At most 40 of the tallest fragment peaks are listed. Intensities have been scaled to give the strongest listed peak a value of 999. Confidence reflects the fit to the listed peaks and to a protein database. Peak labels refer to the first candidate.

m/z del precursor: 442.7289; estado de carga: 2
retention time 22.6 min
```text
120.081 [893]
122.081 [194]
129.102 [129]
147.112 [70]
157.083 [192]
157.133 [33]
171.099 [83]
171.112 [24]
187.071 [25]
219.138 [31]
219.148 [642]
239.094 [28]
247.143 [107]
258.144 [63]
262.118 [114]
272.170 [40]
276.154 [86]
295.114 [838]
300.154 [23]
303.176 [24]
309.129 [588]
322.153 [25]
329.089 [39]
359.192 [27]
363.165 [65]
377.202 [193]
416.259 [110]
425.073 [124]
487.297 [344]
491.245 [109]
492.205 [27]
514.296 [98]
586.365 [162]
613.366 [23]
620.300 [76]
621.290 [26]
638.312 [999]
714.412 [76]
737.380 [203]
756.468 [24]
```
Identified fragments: {"147.112": "y1 +K", "276.154": "y2 +E", "377.202": "y3 +T", "491.245": "y4 +N", "638.312": "y5 +F", "737.380": "y6 +V", "247.143": "b2 +FV", "129.102": "y1-H2O", "258.144": "y2-H2O", "359.192": "y3-H2O", "620.300": "y5-H2O", "621.290": "y5-NH3", "219.148": "a2", "262.118": "int. FN", "363.165": "int. FNT", "492.205": "int. FNTE", "120.081": "immonium F"}
Sequence: FVFNTEK
ID confidence: very strong, 99%
Other contenders: n/a
PTMs: none
Molecular formula: C42H61N9O12
Calculated mass: 883.4440 Da
Share of listed intensity explained: 55%
Bond coverage: 6 of 6
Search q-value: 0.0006
Protein: Uncharacterized protein (SS50377_10912, V6LW11)
Position in protein: 645-651
Measured neutral mass: 883.443 Da

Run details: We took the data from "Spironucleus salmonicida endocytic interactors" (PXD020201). The biological source of the sample is Spironucleus salmonicida. Conditions of this sample: extract: native anti-HA co-immunoprecipitation eluate. Digestion protease: trypsin. Spectra from Orbitrap Fusion Lumos.